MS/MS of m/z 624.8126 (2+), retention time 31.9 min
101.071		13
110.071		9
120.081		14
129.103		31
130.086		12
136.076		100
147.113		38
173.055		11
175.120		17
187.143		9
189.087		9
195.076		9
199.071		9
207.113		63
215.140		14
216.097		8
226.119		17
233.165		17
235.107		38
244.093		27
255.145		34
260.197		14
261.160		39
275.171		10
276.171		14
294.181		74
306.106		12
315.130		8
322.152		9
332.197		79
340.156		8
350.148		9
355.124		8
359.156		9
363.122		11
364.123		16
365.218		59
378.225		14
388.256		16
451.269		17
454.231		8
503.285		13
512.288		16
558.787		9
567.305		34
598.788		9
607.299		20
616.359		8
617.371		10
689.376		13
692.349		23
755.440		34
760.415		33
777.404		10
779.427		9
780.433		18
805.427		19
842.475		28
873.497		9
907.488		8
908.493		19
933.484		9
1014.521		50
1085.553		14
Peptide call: YAGDSPLQLER (high, 99%)
PTMs: none | Error: -3.2 ppm | Share of listed intensity explained: 29% | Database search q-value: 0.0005 | Protein match: Tubulin beta chain (PSYICH_LOCUS1766, A0A9P0CFZ7) | Species: Psylliodes chrysocephalus | Measured neutral mass: 1247.611 Da
Ions assigned: 101.071 -> immonium Q; 136.076 -> immonium Y; 175.120 -> y1; 207.113 -> a2; 235.107 -> b2; 244.093 -> int AGD; 378.225 -> y6^2; 755.440 -> y6; 842.475 -> y7; 1014.521 -> y9; 1085.553 -> y10

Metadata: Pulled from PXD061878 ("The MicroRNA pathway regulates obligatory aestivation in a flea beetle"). Sample from Psylliodes chrysocephalus. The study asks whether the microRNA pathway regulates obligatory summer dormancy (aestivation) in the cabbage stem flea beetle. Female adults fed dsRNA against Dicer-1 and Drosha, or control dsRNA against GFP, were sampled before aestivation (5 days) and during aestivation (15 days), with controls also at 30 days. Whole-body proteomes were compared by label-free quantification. Conditions of this sample: material: whole body, adult females (pool of 4). Proteolysis was carried out with trypsin. Precursors were fragmented using HCD; instrument: Q Exactive.